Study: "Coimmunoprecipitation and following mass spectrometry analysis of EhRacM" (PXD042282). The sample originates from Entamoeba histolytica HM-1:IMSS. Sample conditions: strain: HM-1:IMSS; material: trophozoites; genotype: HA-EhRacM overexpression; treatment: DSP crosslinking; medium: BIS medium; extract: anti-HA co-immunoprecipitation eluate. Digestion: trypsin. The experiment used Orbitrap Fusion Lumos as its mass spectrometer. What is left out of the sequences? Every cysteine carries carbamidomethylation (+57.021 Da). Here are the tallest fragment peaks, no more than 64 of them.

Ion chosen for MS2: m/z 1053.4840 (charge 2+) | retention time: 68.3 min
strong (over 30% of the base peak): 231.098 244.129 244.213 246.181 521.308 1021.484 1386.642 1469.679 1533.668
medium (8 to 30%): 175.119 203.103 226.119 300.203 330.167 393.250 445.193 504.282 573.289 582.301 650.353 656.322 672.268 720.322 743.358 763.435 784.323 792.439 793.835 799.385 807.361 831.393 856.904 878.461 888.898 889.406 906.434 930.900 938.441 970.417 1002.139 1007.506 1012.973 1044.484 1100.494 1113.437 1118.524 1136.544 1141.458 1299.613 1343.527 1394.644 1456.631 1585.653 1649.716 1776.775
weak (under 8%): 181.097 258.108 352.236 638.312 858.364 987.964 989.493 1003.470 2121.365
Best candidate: TEVDKM(+15.99)SYEEDLEQFVK, probability 99%
Modified residues: oxidation on M6
Error: +1.1 ppm
Intensity explained: 79%
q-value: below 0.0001
Taxon: Entamoeba histolytica
Measured neutral mass: 2104.953 Da
Order not shown by the fragments: T1-E2, V16-K17
Annotation:
- 246.181: y2
- 393.250: y3
- 521.308: y4
- 650.353: y5
- 763.435: y6
- 878.461: y7
- 1007.506: y8
- 1136.544: y9
- 1299.613: y10
- 1386.642: y11
- 1533.668: y12
- 831.393: y13(2+)
- 888.898: y14(2+)
- 938.441: y15(2+)
- 231.098: b2
- 330.167: b3
- 445.193: b4
- 573.289: b5
- 720.322: b6
- 807.361: b7
- 970.417: b8
- 1343.527: b11
- 672.268: b11(2+)
- 1456.631: b12
- 1585.653: b13
- 930.900: b15(2+)
- 504.282: y4-NH3
- 989.493: y8-H2O
- 1118.524: y9-H2O
- 1469.679: y12-CH4SO
- 856.904: y14-CH4SO(2+)
- 906.434: y15-CH4SO(2+)
- 656.322: b6-CH4SO
- 743.358: b7-CH4SO
- 784.323: b13-H2O(2+)
- 1649.716: b14-CH4SO
- 203.103: a2
- 1021.484: precursor-CH4SO(2+)
- 1044.484: precursor-H2O(2+)
- 244.129: int(DK)
- 258.108: int(EQ)
- 889.406: y14(2+) 13C